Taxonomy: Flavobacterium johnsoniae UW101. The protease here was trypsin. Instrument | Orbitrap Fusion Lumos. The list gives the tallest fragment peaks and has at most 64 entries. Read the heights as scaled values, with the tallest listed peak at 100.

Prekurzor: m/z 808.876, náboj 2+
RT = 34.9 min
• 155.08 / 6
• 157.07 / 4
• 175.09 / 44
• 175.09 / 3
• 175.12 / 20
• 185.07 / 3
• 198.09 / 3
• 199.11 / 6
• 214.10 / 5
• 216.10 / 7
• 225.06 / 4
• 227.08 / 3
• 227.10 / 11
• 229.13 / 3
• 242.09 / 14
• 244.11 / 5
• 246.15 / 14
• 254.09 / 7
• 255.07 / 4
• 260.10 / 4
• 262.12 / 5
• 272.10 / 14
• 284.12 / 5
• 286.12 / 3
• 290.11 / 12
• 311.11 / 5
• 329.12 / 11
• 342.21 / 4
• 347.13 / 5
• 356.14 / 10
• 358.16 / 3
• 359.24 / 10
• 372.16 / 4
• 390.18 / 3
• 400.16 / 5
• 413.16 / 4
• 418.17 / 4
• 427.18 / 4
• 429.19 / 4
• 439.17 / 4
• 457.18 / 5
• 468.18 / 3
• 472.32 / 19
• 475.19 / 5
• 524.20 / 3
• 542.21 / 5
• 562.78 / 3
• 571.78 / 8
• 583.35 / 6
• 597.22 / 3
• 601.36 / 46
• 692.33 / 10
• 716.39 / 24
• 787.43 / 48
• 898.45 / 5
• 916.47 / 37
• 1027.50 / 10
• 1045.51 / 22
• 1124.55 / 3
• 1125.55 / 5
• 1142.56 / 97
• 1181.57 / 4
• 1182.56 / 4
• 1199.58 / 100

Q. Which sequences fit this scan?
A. AGSW(ox)GPEEADELLAR - 0.90

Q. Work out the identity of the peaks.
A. 1199.58 -> y11 | 1142.56 -> y10 | 787.43 -> y7 | 601.36 -> y5 | 916.47 -> y8 | 716.39 -> y6 | 1045.51 -> y9 | 175.12 -> y1 | 472.32 -> y4 | 246.15 -> y2 | 272.10 -> int. SW(ox)-H2O | 290.11 -> int. SW(ox) | 329.12 -> int. GSW(ox)-H2O | 227.10 -> int. PE | 359.24 -> y3 | 1027.50 -> y9-H2O | 356.14 -> int. PEE | 692.33 -> y12-H2O++ | 571.78 -> y10++ | 216.10 -> b3 | 155.08 -> int. GP | 199.11 -> int. PE-CO | 583.35 -> y5-H2O | 400.16 -> b4-H2O | 284.12 -> int. GPE | 898.45 -> y8-H2O | 475.19 -> b5 | 542.21 -> int. PEEAD | 262.12 -> int. SW(ox)-CO | 347.13 -> int. GSW(ox) | 457.18 -> b5-H2O | 1182.56 -> y11-NH3 | 1181.57 -> y11-H2O | 427.18 -> int. PEEA | 260.10 -> int. W(ox)G | 413.16 -> int. GPEE | 418.17 -> b4 | 342.21 -> y3-NH3 | 1124.55 -> y10-H2O | 390.18 -> a4 | 198.09 -> b3-H2O | 358.16 -> int. DEL | 229.13 -> y2-NH3 | 562.78 -> y10-H2O++

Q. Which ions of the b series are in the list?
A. b3, b4 and b5.

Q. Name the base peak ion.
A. m/z 1199.58 represents y11, namely the last 11 residues (GPEEADELLAR), charge 1+.